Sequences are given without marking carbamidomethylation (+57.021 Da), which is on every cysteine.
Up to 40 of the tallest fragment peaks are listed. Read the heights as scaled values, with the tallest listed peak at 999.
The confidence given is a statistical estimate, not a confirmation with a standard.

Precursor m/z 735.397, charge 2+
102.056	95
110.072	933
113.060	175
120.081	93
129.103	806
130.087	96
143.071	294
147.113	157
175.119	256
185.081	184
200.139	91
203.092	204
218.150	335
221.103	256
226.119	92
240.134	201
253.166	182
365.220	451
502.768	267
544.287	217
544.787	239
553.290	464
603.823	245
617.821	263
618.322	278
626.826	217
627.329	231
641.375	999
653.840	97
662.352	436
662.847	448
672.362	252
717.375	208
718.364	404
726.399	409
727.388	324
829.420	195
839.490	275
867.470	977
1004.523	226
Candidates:
  LRGSVQPEHTFAK 0.99
Formula: C65H104N20O19; Calculated monoisotopic mass: 1468.7787 Da; Explained intensity: 70%; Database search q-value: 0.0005; Precursor neutral mass: 1468.779 Da; Order taken from the database: L1-Q6, P7-E8
Interpreted peaks: 102.056 (E immonium), 110.072 (H immonium), 120.081 (F immonium), 129.103 (y(1)-H2O), 130.087 (y(1)-NH3), 147.113 (y(1)), 200.139 (y(2)-H2O), 218.150 (y(2)), 226.119 (internal QP), 253.166 (b(2)-NH3), 365.220 (y(3)), 502.768 (b(9)(2+)), 544.287 (b(10)-H2O(2+)), 544.787 (b(10)-H2O(2+) isotope), 553.290 (b(10)(2+)), 617.821 (b(11)-H2O(2+)), 618.322 (b(11)-H2O(2+) isotope), 626.826 (b(11)(2+)), 627.329 (b(11)(2+) isotope), 641.375 (b(6)), 662.352 (b(12)(2+)), 726.399 (parent-H2O(2+)), 829.420 (y(7)), 867.470 (b(8)), 1004.523 (b(9))

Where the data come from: Digestion enzyme: trypsin. MS/MS on Q Exactive HF, fragmentation by HCD.